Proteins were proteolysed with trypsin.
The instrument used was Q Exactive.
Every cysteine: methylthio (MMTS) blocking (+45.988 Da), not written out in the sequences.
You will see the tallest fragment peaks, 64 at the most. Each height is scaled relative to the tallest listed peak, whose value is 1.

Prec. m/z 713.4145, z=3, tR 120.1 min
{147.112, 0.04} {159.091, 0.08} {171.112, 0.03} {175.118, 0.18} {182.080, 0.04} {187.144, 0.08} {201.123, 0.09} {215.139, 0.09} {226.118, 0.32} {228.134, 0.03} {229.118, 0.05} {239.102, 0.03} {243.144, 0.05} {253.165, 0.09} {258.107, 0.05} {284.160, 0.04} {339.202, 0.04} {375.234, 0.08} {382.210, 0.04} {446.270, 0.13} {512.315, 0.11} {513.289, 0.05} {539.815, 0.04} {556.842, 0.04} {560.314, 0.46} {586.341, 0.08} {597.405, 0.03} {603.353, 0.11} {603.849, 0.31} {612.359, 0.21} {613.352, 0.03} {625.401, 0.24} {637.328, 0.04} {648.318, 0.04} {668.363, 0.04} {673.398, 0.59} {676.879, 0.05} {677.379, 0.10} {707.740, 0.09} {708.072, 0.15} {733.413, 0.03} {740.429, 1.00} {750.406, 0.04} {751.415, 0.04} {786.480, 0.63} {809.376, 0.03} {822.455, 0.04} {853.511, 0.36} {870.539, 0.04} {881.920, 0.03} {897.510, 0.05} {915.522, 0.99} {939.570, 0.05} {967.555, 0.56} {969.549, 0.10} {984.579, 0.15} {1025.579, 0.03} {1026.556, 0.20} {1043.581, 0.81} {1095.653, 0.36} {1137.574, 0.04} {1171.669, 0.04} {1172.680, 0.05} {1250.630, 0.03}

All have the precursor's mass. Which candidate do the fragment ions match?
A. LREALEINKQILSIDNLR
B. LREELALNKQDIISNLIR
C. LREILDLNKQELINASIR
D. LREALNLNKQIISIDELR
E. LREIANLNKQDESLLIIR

C - LREILDLNKQELINASIR.

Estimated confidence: confident
Fragment ions: 175.118 -> y1, 375.234 -> y3, 446.270 -> y4, 560.314 -> y5, 673.398 -> y6, 786.480 -> y7, 915.522 -> y8, 1043.581 -> y9, 1171.669 -> y10, 586.341 -> y10^2+, 512.315 -> b4, 625.401 -> b5, 740.429 -> b6, 853.511 -> b7, 967.555 -> b8, 1095.653 -> b9, 612.359 -> b10^2+, 676.879 -> b11^2+, 733.413 -> b12^2+, 897.510 -> y8-H2O, 1025.579 -> y9-H2O, 1026.556 -> y9-NH3, 513.289 -> y9-H2O^2+, 253.165 -> b2-NH3, 382.210 -> b3-NH3, 539.815 -> b9-NH3^2+, 603.353 -> b10-H2O^2+, 603.849 -> b10-NH3^2+, 668.363 -> b11-NH3^2+, 597.405 -> a5, 707.740 -> parent-NH3^3+, 201.123 -> SI internal, 228.134 -> LN internal, 229.118 -> LD internal, 243.144 -> NK internal, 258.107 -> QE internal, 708.072 -> parent-NH3^3+ 13C, 1172.680 -> y10 13C